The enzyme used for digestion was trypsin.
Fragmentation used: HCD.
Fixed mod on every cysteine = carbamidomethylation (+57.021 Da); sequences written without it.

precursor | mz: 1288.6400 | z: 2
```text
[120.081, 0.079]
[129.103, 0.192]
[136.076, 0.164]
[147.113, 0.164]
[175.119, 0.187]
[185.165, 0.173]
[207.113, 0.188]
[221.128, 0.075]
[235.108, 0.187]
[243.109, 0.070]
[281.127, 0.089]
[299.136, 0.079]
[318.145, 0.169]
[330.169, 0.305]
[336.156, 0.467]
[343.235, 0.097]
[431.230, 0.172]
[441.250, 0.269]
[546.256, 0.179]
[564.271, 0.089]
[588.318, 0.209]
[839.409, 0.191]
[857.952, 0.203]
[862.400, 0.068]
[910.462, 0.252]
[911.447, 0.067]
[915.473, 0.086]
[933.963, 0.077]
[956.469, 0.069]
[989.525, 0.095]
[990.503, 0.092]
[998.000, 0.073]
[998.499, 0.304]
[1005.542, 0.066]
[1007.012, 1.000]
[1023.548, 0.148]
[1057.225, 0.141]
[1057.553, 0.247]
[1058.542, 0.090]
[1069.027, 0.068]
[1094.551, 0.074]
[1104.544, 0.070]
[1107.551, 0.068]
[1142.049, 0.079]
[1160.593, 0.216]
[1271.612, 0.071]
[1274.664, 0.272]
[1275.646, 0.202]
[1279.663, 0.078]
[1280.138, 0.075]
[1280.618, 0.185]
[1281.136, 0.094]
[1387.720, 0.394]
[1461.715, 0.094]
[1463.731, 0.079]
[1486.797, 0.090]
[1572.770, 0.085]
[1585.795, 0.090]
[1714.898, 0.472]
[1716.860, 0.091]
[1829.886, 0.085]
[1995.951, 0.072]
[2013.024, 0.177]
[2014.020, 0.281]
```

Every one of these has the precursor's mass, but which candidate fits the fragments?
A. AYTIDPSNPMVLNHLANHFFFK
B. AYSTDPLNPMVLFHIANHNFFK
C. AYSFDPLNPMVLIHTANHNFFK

A (AYTIDPSNPMVLNHLANHFFFK). Series b and y, matched ions: 19 for A, 11 for B and 4 for C.

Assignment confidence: near certain
Matched peaks:
120.081	imm. F
129.103	y1-H2O
136.076	imm. Y
147.113	y1
207.113	a2
235.108	b2
281.127	int. PSN-H2O
299.136	int. PSN
318.145	b3-H2O
330.169	int. TID
336.156	b3
431.230	b4-H2O
441.250	y3
546.256	b5-H2O
564.271	b5
588.318	y4
839.409	y6
857.952	y14++
862.400	b8
910.462	y7
998.000	y17-H2O++
998.499	y17-NH3++
1007.012	y17++
1023.548	y8
1142.049	b20++
1160.593	y9
1274.664	y10
1280.138	prec-NH3++
1387.720	y11
1486.797	y12
1714.898	y14
2013.024	y17
2014.020	y17 iso1